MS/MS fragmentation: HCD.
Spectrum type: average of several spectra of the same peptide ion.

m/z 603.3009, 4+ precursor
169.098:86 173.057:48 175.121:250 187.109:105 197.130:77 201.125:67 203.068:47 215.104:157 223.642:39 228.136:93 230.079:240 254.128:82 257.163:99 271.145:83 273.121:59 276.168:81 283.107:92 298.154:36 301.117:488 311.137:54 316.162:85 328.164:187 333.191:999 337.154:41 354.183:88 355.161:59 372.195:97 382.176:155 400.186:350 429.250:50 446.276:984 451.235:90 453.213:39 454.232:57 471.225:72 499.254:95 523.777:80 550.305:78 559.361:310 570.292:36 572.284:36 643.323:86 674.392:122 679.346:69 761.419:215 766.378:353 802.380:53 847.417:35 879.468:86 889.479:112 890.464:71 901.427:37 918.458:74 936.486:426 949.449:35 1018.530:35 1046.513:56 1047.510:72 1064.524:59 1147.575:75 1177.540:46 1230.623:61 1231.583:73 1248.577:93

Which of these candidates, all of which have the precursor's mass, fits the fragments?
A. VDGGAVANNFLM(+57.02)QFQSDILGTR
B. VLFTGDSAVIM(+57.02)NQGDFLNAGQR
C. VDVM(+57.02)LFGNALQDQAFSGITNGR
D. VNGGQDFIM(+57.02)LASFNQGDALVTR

A, namely VDGGAVANNFLM(+57.02)QFQSDILGTR.

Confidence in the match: confident, 99%
Labelled peaks:
175.121 → y1
276.168 → y2
333.191 → y3
446.276 → y4
223.642 → y4^2
559.361 → y5
674.392 → y6
761.419 → y7
889.479 → y8
215.104 → b2
400.186 → b5
499.254 → b6
570.292 → b7
316.162 → y3-NH3
429.250 → y4-NH3
1018.530 → y9-H2O
1147.575 → y10-NH3
311.137 → b4-H2O
382.176 → b5-H2O
187.109 → a2
372.195 → a5
173.057 → internal DG
203.068 → internal SD
228.136 → internal GAV
230.079 → internal DGG
301.117 → internal DGGA